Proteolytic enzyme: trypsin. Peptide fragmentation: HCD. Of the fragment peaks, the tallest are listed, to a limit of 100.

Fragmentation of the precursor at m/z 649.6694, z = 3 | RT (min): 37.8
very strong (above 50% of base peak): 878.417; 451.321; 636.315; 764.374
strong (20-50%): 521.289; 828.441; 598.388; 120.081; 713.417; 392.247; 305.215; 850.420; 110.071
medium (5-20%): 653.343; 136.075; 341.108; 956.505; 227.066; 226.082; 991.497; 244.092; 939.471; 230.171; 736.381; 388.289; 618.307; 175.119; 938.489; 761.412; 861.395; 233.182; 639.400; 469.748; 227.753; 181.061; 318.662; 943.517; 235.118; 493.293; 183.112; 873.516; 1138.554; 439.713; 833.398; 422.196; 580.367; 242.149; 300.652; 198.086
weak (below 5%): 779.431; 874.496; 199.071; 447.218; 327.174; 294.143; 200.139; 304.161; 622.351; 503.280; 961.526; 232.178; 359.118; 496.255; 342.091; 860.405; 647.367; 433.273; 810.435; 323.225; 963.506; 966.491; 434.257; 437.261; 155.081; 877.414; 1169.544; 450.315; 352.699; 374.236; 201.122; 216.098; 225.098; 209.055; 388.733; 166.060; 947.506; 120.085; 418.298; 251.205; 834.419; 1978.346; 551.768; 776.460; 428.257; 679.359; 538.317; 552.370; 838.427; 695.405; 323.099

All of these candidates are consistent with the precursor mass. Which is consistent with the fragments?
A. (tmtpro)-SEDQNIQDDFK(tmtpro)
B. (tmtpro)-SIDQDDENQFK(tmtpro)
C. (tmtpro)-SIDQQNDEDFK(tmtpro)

The answer is A. b and y ions matched to peaks: 11 for A, 3 for B and 4 for C.

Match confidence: confident
Marked peaks:
m/z 878.417: b5
m/z 451.321: y1
m/z 636.315: b3
m/z 764.374: b4
m/z 521.289: b2
m/z 828.441: y4
m/z 598.388: y2
m/z 120.081: immonium F
m/z 713.417: y3
m/z 392.247: b1
m/z 305.215: tag ion
m/z 850.420: a5
m/z 956.505: y5
m/z 991.497: b6
m/z 244.092: DQ internal
m/z 939.471: y5-NH3
m/z 736.381: a4
m/z 618.307: b3-H2O
m/z 938.489: y5-H2O
m/z 861.395: b5-NH3
m/z 469.748: y5-H2O 2+
m/z 493.293: a2
m/z 242.149: IQ internal
m/z 503.280: b2-H2O
m/z 359.118: QDD internal
m/z 860.405: b5-H2O
m/z 810.435: y4-H2O
m/z 963.506: a6
m/z 216.098: DQ-CO internal
m/z 695.405: y3-H2O